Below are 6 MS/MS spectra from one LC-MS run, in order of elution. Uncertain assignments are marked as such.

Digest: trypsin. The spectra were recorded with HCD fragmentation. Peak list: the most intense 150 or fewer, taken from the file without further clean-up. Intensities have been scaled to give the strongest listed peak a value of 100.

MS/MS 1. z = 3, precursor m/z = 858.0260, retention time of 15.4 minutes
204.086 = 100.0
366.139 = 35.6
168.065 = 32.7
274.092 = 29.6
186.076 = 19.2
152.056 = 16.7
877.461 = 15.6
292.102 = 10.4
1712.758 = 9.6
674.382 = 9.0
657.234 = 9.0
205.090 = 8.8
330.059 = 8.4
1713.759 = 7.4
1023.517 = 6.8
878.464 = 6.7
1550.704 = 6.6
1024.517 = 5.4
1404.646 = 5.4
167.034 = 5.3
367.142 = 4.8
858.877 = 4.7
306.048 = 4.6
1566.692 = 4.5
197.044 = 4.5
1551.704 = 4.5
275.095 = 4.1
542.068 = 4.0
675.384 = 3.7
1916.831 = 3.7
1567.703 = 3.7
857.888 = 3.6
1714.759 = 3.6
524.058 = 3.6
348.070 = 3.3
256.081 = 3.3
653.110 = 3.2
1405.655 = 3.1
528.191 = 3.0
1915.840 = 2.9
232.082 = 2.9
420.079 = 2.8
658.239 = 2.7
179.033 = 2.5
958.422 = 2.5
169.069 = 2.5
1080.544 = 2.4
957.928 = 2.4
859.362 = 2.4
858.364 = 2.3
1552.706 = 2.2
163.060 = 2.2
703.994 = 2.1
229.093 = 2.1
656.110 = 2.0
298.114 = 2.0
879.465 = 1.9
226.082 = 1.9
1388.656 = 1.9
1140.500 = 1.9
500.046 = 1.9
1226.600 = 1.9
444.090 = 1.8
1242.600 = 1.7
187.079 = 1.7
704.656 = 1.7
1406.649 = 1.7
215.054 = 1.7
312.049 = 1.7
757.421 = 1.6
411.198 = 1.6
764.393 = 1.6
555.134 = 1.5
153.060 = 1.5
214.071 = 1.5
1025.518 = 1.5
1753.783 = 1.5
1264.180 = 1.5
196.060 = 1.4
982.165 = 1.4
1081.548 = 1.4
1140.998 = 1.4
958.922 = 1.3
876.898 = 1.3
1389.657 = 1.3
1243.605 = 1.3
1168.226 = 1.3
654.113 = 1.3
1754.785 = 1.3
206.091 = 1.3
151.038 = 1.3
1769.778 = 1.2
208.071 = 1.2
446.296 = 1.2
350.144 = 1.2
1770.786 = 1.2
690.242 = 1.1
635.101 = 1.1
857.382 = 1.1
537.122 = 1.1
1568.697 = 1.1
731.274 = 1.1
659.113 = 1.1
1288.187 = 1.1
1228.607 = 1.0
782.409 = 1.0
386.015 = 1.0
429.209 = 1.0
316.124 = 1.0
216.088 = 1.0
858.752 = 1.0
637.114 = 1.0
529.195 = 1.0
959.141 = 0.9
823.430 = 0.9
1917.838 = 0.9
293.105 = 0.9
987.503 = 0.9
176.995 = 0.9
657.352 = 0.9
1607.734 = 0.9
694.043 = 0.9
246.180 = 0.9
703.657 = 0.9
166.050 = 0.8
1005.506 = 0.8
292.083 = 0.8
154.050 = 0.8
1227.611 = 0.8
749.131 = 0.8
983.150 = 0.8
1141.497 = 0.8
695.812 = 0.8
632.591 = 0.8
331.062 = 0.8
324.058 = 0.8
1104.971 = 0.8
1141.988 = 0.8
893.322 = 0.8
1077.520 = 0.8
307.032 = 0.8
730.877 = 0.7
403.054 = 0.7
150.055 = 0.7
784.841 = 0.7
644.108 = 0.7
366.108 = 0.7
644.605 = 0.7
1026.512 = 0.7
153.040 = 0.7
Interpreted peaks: 204.086 ox HexNAc | 366.139 ox HexHexNAc | 168.065 ox HexNAc-2H2O | 274.092 ox NeuAc-H2O | 186.076 ox HexNAc-H2O | 877.461 Y1 | 292.102 ox NeuAc | 674.382 Y0 | 657.234 ox HexHexNAcNeuAc | 205.090 ox HexNAc M+1 | 1023.517 Y1+Fuc | 878.464 Y1 M+1 | 1024.517 Y1+Fuc M+1 | 1404.646 Y4 | 367.142 ox HexHexNAc M+1 | 1566.692 Y5 | 275.095 ox NeuAc-H2O M+1 | 675.384 Y0 M+1 | 1567.703 Y5 M+1 | 1405.655 Y4 M+1 | 528.191 ox Hex2HexNAc | 658.239 ox HexHexNAcNeuAc M+1 | 169.069 ox HexNAc-2H2O M+1 | 1080.544 Y2 | 229.093 b3 | 879.465 Y1 M+2 | 1226.600 Y2+Fuc | 1242.600 Y3 | 187.079 ox HexNAc-H2O M+1 | 1406.649 Y4 M+2 | 411.198 b5-H2O | 1025.518 Y1+Fuc M+2 | 1081.548 Y2 M+1 | 1243.605 Y3 M+1 | 206.091 ox HexNAc M+2 | 446.296 y4 | 1568.697 Y5 M+2 | 1228.607 Y2+Fuc M+2 | 429.209 b5 | 529.195 ox Hex2HexNAc M+1 | 293.105 ox NeuAc M+1 | 1227.611 Y2+Fuc M+1 | 1026.512 Y1+Fuc M+3
Proposed sequence: GGN(+1897.68)LSVK - fairly confident, 90%
Mods: an N-glycan of composition HexNAc4Hex4Fuc1NeuAc1 on N3; Order not shown by the fragments: G1-N3, L4-S5, V6-K7

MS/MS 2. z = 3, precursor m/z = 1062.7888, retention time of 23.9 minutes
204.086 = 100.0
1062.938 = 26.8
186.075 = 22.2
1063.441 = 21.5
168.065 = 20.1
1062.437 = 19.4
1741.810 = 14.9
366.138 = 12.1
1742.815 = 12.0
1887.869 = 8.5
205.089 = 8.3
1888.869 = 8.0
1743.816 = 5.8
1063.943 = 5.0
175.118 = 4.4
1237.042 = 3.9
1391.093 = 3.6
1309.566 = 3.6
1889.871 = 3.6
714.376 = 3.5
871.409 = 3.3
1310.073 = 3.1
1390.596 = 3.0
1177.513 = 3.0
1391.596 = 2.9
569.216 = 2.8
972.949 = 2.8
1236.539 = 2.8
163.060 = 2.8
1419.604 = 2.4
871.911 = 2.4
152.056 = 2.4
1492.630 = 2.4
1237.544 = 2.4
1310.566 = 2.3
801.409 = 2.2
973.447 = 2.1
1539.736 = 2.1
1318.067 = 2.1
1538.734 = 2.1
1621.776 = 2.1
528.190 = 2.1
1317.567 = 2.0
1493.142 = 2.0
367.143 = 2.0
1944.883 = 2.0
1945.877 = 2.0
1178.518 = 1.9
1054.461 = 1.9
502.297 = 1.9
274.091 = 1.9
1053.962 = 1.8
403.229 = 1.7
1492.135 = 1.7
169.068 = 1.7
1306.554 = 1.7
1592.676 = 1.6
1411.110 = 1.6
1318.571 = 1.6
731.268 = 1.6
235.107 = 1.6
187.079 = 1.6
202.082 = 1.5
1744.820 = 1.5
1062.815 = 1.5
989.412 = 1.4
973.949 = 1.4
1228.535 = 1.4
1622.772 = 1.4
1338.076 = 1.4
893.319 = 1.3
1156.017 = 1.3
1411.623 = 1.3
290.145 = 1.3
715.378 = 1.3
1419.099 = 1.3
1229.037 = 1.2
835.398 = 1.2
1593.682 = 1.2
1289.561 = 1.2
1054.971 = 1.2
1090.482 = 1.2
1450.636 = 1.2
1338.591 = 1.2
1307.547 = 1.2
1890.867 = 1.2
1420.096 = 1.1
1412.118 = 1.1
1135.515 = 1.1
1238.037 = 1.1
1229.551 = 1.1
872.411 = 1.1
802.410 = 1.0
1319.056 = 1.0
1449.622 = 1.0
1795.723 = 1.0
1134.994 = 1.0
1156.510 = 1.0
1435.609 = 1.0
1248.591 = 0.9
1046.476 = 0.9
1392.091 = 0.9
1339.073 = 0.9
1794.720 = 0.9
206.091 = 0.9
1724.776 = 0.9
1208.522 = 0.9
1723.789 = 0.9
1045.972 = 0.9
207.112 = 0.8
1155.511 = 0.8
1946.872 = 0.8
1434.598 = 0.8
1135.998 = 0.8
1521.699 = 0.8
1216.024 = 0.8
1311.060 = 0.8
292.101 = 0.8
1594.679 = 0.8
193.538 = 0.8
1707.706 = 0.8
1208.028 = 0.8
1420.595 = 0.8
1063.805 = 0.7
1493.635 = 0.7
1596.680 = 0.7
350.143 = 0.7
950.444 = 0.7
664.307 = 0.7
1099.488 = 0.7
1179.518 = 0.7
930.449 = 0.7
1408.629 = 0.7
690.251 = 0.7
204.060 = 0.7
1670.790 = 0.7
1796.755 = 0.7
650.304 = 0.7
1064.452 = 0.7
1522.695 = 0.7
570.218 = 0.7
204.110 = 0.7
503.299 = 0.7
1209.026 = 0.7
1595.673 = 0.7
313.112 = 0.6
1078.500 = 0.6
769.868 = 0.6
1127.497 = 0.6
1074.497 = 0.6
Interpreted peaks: none
Proposed sequence: unassigned

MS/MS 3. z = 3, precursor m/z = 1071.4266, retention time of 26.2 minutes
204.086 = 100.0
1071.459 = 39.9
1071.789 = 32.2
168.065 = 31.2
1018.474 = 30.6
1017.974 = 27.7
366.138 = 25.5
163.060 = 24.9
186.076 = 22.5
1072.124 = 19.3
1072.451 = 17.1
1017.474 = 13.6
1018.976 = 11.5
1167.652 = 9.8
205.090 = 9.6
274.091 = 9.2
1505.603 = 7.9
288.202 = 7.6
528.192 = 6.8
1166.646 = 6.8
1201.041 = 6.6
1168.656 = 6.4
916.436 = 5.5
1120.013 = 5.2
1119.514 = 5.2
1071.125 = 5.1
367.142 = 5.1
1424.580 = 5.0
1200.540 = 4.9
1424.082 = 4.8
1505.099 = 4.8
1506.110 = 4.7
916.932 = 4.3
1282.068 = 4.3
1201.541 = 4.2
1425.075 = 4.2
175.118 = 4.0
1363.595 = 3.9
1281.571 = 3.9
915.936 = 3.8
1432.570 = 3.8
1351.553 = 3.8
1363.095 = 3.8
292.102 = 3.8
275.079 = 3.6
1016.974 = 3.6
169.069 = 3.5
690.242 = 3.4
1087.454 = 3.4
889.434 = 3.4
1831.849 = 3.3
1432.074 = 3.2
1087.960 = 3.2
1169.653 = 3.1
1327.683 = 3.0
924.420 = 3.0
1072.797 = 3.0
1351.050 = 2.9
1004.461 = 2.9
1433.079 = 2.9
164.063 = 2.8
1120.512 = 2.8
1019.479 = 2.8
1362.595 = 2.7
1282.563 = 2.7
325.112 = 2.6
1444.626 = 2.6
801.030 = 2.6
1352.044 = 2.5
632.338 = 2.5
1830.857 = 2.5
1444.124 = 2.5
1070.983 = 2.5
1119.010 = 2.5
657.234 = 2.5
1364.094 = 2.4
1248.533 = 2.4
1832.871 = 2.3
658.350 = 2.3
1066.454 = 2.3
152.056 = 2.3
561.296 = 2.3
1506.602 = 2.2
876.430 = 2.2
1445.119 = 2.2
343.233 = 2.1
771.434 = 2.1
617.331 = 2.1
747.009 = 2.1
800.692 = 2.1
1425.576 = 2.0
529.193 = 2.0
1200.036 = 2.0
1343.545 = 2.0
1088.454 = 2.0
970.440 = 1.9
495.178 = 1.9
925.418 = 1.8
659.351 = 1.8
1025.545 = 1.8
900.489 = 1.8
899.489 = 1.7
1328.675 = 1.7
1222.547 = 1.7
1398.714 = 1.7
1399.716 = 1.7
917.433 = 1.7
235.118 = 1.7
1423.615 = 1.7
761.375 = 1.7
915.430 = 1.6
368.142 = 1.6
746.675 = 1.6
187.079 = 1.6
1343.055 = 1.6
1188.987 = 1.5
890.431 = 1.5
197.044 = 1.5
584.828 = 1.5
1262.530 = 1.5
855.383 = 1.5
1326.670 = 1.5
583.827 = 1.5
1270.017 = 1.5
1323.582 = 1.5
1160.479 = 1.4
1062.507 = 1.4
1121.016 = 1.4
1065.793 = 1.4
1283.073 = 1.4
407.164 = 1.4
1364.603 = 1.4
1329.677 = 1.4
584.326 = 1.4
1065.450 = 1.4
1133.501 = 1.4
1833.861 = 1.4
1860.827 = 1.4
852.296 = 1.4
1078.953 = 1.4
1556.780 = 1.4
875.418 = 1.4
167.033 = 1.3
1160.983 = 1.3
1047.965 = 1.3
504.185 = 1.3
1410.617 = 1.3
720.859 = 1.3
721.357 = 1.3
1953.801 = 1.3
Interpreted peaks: none
Proposed sequence: unknown

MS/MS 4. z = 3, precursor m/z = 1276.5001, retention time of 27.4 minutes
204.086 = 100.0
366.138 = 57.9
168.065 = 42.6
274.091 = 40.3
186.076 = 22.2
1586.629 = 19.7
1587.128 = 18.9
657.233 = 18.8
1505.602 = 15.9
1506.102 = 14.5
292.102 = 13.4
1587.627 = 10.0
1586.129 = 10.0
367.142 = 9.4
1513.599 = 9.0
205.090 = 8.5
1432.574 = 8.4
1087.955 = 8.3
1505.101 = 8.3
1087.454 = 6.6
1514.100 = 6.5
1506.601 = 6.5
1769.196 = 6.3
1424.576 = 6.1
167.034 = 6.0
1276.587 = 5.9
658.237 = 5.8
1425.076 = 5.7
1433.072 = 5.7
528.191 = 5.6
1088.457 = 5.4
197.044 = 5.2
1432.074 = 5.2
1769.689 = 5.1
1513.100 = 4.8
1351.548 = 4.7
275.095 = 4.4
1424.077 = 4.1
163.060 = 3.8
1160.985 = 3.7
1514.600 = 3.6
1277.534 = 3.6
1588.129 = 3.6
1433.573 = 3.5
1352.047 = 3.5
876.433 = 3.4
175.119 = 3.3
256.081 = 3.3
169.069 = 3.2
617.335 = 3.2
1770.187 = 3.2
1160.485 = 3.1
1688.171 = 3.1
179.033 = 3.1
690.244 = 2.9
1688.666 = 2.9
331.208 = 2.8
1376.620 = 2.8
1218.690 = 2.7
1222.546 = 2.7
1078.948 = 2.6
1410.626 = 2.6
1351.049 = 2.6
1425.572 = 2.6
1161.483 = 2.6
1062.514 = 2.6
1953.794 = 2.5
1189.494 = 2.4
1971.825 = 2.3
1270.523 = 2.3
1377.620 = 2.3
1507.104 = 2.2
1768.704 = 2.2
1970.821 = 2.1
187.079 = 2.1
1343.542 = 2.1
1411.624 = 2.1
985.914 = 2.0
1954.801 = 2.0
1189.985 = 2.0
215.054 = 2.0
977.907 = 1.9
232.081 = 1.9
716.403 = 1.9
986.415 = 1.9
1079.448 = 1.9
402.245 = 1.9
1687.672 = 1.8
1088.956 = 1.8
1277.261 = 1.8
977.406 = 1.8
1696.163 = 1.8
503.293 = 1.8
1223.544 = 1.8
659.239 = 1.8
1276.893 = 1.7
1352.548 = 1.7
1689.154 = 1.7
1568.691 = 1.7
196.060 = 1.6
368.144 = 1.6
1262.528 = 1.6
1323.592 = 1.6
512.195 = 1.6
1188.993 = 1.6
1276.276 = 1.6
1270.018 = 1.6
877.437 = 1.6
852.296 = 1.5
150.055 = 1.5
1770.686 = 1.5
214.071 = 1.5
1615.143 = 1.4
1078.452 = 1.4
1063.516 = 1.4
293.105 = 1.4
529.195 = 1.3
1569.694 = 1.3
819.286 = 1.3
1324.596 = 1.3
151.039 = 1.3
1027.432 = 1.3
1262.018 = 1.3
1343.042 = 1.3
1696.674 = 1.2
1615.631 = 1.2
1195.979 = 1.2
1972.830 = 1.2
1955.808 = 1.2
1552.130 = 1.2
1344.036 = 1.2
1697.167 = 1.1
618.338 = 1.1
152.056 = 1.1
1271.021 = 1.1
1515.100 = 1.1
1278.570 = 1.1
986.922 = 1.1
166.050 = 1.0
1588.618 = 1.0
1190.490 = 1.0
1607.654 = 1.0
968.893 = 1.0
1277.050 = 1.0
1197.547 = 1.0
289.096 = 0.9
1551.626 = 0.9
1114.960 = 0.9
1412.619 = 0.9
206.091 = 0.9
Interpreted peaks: 204.086 ox HexNAc | 366.138 ox HexHexNAc | 168.065 ox HexNAc-2H2O | 274.091 ox NeuAc-H2O | 186.076 ox HexNAc-H2O | 657.233 ox HexHexNAcNeuAc | 292.102 ox NeuAc | 367.142 ox HexHexNAc M+1 | 205.090 ox HexNAc M+1 | 1424.576 Y5(2+) M+1 | 658.237 ox HexHexNAcNeuAc M+1 | 1425.076 Y5(2+) M+2 | 528.191 ox Hex2HexNAc | 275.095 ox NeuAc-H2O M+1 | 1424.077 Y5(2+) | 876.433 y8 | 175.119 y1 | 169.069 ox HexNAc-2H2O M+1 | 617.335 y6 | 331.208 y3 | 1376.620 y12-H2O | 1222.546 y10 | 1425.572 Y5(2+) M+3 | 1062.514 y9 | 1377.620 y12-H2O M+1 | 187.079 ox HexNAc-H2O M+1 | 1343.542 Y4(2+) M+1 | 716.403 y7 | 402.245 y4 | 503.293 y5 | 1223.544 y10 M+1 | 659.239 ox HexHexNAcNeuAc M+2 | 368.144 ox HexHexNAc M+2 | 1262.528 Y3(2+) M+1 | 1323.592 y11 | 877.437 y8 M+1 | 1063.516 y9 M+1 | 293.105 ox NeuAc M+1 | 529.195 ox Hex2HexNAc M+1 | 1324.596 y11 M+1 | 1262.018 Y3(2+) | 1343.042 Y4(2+) | 1344.036 Y4(2+) M+2 | 618.338 y6 M+1 | 206.091 ox HexNAc M+2
Proposed sequence: QC(+57.02)NGTATC(+57.02)WC(+57.02)VNTAGVR carrying about 1873 Da of N-glycan of unsettled composition - fairly confident, 90%

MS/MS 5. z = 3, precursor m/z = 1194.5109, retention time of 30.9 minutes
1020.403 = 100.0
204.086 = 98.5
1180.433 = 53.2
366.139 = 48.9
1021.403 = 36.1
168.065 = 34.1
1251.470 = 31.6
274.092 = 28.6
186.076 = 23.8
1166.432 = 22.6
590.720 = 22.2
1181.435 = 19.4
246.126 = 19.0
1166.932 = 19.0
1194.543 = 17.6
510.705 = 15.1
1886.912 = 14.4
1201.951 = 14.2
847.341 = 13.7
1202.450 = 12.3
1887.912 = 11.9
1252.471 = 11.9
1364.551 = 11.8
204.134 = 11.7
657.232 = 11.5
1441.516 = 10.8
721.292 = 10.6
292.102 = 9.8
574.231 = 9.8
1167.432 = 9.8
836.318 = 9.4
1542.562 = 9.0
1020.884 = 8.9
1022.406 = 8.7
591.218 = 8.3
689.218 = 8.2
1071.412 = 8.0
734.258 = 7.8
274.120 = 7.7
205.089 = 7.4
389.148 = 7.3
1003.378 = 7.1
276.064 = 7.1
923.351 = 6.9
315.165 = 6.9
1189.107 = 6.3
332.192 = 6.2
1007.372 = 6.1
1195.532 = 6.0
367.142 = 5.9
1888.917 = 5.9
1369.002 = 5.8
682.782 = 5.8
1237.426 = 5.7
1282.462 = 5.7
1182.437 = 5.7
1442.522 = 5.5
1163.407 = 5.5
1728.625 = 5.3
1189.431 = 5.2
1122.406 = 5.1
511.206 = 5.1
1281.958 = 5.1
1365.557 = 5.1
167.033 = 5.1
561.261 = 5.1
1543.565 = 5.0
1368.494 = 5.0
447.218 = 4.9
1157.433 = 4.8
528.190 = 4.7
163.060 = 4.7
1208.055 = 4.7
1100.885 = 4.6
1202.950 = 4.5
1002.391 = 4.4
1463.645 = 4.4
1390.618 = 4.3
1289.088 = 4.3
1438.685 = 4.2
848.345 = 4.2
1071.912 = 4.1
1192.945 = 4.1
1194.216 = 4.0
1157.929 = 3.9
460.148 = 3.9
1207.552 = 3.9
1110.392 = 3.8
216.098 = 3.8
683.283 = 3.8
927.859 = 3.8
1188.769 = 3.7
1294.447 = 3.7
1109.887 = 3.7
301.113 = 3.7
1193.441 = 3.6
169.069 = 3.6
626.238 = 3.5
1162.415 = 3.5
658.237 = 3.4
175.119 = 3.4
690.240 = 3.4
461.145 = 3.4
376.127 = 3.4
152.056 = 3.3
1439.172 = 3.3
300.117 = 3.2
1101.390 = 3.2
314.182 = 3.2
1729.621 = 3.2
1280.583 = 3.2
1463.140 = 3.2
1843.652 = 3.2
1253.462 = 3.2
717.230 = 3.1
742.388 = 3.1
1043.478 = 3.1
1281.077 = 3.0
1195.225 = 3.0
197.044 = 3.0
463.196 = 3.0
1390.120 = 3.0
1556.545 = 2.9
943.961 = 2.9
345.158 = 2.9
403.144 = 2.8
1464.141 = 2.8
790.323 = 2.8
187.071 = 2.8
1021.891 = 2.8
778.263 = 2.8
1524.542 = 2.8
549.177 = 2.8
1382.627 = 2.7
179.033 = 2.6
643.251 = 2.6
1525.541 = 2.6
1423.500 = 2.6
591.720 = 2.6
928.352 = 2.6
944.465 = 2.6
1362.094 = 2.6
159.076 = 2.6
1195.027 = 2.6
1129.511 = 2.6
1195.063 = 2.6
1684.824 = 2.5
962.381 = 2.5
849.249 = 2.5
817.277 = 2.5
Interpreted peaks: none
Proposed sequence: not identified

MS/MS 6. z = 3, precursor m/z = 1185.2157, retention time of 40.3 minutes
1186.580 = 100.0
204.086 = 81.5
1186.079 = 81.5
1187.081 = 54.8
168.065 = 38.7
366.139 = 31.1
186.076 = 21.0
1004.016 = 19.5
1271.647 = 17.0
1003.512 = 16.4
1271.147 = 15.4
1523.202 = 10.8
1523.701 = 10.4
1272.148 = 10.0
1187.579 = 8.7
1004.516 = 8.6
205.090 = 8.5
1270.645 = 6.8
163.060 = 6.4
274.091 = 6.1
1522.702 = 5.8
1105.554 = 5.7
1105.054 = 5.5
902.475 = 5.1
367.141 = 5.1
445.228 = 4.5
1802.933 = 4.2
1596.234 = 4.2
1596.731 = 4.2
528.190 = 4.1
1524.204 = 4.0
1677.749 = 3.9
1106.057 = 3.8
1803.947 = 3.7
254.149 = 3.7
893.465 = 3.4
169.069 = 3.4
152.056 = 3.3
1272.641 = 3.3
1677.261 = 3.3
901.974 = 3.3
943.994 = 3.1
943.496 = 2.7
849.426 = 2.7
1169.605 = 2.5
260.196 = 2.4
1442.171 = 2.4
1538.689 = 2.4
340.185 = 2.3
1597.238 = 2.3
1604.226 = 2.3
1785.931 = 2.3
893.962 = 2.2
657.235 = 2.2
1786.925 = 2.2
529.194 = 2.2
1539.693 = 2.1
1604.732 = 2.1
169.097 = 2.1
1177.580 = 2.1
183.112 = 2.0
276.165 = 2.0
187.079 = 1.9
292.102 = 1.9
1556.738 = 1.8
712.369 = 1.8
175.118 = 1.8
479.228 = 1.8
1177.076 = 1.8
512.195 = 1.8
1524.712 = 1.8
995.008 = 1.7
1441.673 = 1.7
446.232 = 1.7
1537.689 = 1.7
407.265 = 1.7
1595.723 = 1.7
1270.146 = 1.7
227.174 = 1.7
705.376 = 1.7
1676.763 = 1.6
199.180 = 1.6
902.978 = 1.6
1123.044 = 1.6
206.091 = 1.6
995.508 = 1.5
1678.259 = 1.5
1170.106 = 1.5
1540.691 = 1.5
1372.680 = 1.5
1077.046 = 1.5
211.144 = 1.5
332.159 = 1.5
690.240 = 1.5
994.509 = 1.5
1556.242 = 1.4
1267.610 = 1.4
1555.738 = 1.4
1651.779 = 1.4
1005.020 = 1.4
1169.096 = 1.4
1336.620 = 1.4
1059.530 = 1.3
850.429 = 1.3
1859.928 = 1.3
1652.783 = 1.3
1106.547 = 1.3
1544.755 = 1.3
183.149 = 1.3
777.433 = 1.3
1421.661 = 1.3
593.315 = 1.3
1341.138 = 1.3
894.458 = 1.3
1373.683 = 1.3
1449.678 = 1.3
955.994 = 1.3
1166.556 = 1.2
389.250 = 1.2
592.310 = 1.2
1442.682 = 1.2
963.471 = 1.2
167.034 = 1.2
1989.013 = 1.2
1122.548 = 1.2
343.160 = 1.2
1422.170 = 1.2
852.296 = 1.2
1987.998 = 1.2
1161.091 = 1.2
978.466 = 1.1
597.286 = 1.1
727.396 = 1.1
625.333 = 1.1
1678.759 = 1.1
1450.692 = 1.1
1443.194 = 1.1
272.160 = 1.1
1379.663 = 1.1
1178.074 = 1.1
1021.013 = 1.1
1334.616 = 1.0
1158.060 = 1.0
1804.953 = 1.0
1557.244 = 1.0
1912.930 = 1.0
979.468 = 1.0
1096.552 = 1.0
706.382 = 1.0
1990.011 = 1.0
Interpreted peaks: none
Proposed sequence: no peptide assigned